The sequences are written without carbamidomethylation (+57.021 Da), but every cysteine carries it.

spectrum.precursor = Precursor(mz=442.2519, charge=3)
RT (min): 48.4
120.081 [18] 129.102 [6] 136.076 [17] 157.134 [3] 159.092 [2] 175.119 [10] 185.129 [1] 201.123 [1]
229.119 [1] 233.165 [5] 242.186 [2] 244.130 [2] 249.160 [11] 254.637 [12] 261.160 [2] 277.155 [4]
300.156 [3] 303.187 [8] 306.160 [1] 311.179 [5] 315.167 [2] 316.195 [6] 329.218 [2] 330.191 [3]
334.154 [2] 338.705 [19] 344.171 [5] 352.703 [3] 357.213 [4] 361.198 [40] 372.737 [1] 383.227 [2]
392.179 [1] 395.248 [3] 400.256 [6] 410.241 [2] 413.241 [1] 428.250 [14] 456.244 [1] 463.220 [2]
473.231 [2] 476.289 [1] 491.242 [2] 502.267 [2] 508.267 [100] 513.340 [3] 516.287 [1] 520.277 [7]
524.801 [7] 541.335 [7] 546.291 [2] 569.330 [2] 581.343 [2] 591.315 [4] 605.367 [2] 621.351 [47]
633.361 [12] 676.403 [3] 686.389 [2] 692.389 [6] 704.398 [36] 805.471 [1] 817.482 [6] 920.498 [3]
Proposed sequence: YLKDLALFWR (very strong)
PTMs: none
Intensity explained: 83%
Bond coverage: 9 of 9
Observed mass: 1323.734 Da
Peak labels:
y1 +R: 175.119
y2 +W: 361.198
y3 +F: 508.267
y3 2+: 254.637
y4 +L: 621.351
y4 2+: 311.179
y5 +A: 692.389
y6 +L: 805.471
y7 +D: 920.498
y8 2+ +K: 524.801
y9 2+ +L: 581.343
b2 +YL: 277.155
b4 +KD: 520.277
b5 +L: 633.361
b6 +A: 704.398
b6 2+: 352.703
b7 +L: 817.482
y2-NH3: 344.171
y3-NH3: 491.242
y8-NH3 2+: 516.287
b4-H2O: 502.267
b6-H2O: 686.389
a2: 249.160
a5: 605.367
a6: 676.403
LA-CO internal: 157.134
LA internal: 185.129
DL-CO internal: 201.123
DL internal: 229.119
LF-CO internal: 233.165
LK internal: 242.186
KD internal: 244.130
LF internal: 261.160
DLA internal: 300.156
FW-CO internal: 306.160
FW internal: 334.154
LKD internal: 357.213
DLAL internal: 413.241
KDLA internal: 428.250
immonium F: 120.081
immonium Y: 136.076
immonium W: 159.092

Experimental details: Pools of synthetic human tryptic peptides analysed by 1 h LC-MS/MS on an Orbitrap Fusion ETD with multiple fragmentation schemes (three HCD scans, or two ion trap plus two HCD scans). Experimental condition: run type: standard. MS2 fragmentation method: HCD. Sample: chemically synthesised peptides.